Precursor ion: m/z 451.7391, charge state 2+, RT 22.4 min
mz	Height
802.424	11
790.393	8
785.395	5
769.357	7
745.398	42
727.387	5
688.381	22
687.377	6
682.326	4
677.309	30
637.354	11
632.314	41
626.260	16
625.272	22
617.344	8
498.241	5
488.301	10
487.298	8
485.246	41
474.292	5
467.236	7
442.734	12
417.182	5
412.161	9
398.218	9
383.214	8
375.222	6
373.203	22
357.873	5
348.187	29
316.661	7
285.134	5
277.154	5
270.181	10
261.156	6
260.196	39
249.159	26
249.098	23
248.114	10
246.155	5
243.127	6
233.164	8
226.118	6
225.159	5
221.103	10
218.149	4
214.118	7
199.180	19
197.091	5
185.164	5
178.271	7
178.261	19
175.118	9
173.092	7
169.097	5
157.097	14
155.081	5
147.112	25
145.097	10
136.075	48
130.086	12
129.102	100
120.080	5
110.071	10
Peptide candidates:
  QHYVDLK (confidence 99%)
Precursor error: -2.3 ppm | Explained intensity: 38% | Bond coverage: 5 of 6 | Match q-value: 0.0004 | Observed mass: 901.464 Da
Annotation:
y1: 147.112
y2: 260.196
y3: 375.222
y4: 474.292
y5: 637.354
y1-H2O: 129.102
y1-NH3: 130.086
b2-H2O: 248.114
b2-NH3: 249.098
b3-NH3: 412.161
b5-H2O: 625.272
b5-NH3: 626.260
prec-H2O^2: 442.734
Imm-H: 110.071
Imm-Y: 136.075

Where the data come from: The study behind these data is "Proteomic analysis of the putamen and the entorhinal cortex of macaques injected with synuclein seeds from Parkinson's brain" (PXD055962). Putamen and entorhinal cortex patches lysed in RIPA; 5 µg protein short SDS-PAGE, in-gel trypsin digestion, peptide extraction; label-free LC-MS/MS on Orbitrap Fusion Lumos. Recorded for this sample: organism: Papio (baboon). For digestion, trypsin was used. The instrument in this experiment was Orbitrap Fusion Lumos; ions were fragmented by HCD.